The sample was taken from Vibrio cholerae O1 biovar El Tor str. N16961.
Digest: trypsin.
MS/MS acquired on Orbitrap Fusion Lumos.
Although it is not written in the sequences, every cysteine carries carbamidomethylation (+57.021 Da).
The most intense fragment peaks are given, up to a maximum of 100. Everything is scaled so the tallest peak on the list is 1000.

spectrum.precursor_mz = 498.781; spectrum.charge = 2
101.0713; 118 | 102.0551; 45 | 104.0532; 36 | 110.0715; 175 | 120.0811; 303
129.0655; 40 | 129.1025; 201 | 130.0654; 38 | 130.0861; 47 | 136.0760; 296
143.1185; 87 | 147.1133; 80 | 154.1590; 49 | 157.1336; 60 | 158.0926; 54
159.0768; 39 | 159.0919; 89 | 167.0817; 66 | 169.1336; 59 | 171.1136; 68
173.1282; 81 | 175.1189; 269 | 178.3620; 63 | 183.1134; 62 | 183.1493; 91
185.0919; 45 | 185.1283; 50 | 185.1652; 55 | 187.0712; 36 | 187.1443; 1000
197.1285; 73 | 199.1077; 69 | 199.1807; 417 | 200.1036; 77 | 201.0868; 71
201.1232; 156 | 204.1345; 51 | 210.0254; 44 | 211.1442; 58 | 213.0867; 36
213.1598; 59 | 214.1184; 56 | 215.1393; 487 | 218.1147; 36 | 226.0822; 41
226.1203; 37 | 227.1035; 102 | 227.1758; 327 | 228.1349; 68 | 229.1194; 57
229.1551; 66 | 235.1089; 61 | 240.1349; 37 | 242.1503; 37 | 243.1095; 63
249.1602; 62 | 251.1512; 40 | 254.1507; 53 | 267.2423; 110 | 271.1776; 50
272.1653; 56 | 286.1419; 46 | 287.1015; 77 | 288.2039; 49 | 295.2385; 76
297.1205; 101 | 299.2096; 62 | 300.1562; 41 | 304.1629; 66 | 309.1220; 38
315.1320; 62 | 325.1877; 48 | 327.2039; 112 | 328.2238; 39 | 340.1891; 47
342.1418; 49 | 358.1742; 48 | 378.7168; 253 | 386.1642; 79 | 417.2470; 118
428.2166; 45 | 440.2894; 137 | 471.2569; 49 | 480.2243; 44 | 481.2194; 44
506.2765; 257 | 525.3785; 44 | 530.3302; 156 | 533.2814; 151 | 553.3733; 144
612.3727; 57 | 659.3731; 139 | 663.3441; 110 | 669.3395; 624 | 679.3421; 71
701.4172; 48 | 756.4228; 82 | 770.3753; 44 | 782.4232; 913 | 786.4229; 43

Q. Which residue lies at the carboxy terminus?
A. Arginine, symbol R.

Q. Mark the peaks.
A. y1 = 175.1189, y2 = 288.2039, y4 = 506.2765, y5 = 669.3395, y6 = 782.4232, b2 = 215.1393, b3 = 328.2238, y1-NH3 = 158.0926, y2-NH3 = 271.1776, b2-H2O = 197.1285, a2 = 187.1443, immonium M = 104.0532, immonium Y = 136.0760

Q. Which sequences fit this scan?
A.
1. TLLYSMLR (0.99)

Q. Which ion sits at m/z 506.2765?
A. Peak at m/z 506.2765, assigned y4: the last 4 residues (SMLR), charge 1+.

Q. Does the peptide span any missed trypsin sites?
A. Zero.

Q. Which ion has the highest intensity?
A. The ion a2 gives the peak at m/z 187.1443; it corresponds to the first 2 residues (TL), charge 1+, minus CO.